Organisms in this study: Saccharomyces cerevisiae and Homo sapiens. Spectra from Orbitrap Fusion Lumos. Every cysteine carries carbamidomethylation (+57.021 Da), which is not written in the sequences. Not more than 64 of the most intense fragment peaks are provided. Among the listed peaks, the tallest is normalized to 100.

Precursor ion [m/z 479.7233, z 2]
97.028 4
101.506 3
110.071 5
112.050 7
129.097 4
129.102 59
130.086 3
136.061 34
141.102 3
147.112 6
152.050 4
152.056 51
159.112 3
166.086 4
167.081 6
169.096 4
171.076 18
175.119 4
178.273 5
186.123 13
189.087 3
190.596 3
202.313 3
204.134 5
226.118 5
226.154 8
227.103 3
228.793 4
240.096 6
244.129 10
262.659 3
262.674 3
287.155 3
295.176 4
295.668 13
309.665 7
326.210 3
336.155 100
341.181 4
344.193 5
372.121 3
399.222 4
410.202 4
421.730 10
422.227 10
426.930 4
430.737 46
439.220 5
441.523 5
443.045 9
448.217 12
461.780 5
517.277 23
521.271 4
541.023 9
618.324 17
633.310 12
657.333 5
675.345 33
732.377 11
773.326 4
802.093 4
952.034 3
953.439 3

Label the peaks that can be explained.
y1 147.112
y2 204.134
y7 773.326
b2 186.123
b4 344.193
y1-H2O 129.102
y1-NH3 130.086
y5-H3PO4 517.277
y6-H3PO4 618.324
y6-H3PO4 2+ 309.665
y7-H3PO4 675.345
b2-NH3 169.096
b3-NH3 226.118
b7-H3PO4 657.333
prec-H3PO4 2+ 430.737

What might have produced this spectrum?
GKGTPS[+79.9663]FGK (95%)

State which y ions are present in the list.
y1, y2 and y7.

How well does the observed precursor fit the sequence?
The theoretical value, m/z 479.7233, yields a relative error of -0.1 ppm.

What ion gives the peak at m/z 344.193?
mz=344.193; ion=b4; description=the first 4 residues (GKGT), charge 1+

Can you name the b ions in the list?
b2 and b4.